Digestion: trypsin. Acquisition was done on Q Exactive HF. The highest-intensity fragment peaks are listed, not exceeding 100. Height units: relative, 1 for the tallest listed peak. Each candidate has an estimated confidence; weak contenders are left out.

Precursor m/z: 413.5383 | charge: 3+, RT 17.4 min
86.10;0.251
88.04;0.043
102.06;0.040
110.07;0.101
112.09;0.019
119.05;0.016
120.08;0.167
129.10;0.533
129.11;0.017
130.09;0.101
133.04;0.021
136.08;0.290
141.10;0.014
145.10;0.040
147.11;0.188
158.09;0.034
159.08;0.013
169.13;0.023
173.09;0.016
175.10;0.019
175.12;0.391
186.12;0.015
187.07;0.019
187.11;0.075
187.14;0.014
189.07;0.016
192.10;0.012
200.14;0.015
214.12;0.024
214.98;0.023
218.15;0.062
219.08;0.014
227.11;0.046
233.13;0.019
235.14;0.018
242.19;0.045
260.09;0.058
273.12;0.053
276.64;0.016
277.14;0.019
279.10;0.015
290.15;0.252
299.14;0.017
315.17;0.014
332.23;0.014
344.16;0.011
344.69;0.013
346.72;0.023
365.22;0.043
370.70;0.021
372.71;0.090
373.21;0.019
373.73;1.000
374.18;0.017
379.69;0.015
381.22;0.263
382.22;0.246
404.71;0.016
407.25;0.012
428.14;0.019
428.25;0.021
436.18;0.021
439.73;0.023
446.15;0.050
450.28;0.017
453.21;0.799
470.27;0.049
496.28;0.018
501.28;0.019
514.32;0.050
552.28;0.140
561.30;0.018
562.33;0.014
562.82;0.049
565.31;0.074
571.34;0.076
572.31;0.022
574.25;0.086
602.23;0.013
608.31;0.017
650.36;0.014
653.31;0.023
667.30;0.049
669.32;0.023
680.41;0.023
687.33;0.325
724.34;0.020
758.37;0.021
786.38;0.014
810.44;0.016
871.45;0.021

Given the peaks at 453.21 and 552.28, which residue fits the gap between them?
The match is valine (V): gap 99.07, residue mass 99.07.

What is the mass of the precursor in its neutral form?
(m/z − 1.00728) × 3 = 1237.593 Da.

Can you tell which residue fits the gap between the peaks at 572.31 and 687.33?
That is a gap of 115.02, so it matches aspartate (D) (residue mass 115.03).

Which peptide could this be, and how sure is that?
LKGESGDVYDR
Certainty: 98%
Alternative assignments: none close

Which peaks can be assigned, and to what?
- y1, 175.12
- y2, 290.15
- y3, 453.21
- y3 2+, 227.11
- y4, 552.28
- y4 2+, 276.64
- y5, 667.30
- b2, 242.19
- b4, 428.25
- b6, 572.31
- b7, 687.33
- y1-NH3, 158.09
- y2-NH3, 273.12
- y3-NH3, 436.18
- b3-H2O 2+, 141.10
- b7-H2O, 669.32
- internal-SGD, 260.09
- internal-KGE, 315.17
- immonium L/I, 86.10
- immonium D, 88.04
- immonium E, 102.06
- immonium R-NH3, 112.09
- immonium R, 129.11
- immonium Y, 136.08

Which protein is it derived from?
Dolichyl-diphosphooligosaccharide--protein glycosyltransferase subunit 1 (100116460, A0A7M7J4Z7), residues 532 to 542.

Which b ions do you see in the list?
b2, b4, b6 and b7.

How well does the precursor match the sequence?
Error -0.7 ppm vs. calculated m/z 413.5386.

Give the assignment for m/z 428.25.
Identity of m/z 428.25: b4 - the first 4 residues (LKGE), charge 1+.